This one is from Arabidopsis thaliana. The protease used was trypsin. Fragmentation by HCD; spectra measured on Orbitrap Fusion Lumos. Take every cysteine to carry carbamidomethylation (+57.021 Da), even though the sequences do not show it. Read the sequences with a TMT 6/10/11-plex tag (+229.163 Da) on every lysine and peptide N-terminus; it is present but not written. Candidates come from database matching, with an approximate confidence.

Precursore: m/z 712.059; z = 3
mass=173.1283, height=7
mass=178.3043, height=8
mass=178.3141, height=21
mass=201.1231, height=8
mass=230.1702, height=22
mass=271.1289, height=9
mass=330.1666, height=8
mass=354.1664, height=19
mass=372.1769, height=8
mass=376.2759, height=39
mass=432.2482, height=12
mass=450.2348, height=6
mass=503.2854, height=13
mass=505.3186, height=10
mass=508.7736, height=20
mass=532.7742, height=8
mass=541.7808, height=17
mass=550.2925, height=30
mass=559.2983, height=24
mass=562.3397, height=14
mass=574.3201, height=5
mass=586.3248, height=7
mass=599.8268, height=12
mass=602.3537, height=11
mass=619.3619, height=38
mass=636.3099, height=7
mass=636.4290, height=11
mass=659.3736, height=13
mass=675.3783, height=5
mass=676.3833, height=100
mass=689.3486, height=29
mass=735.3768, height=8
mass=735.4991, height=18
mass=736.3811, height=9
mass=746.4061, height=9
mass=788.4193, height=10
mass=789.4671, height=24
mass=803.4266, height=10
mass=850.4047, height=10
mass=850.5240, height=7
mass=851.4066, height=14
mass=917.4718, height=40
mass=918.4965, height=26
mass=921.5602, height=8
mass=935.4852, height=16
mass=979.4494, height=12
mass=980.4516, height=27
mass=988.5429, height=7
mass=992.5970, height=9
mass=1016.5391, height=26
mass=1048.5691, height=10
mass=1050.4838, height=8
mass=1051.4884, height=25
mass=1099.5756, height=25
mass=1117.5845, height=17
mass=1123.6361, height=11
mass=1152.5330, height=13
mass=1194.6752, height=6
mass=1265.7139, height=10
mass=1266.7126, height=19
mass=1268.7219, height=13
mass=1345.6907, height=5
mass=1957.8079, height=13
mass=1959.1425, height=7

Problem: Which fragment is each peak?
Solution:
173.1283 → int. VT-CO
201.1231 → int. VT
230.1702 → tag ion
330.1666 → int. TVE
376.2759 → y1
503.2854 → b2
505.3186 → y2
562.3397 → y3
602.3537 → b3
619.3619 → y4
659.3736 → b4
676.3833 → y5
746.4061 → b5
789.4671 → y6
803.4266 → b6
917.4718 → b7
988.5429 → a8
1016.5391 → b8
1099.5756 → b9-H2O
1117.5845 → b9
1345.6907 → b11

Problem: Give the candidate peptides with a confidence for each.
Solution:
  LCVGSGNVTVELGGGEK 0.99
Likely interfering peptide: AMAADVFIK [z=2] - b2 432.2482, b4 574.3201, y3 636.4290, b5 689.3486, y4 735.4991, b6 788.4193, y5 850.5240, y6 921.5602, b7 935.4852, y7 992.5970, b8 1048.5691, y8 1123.6361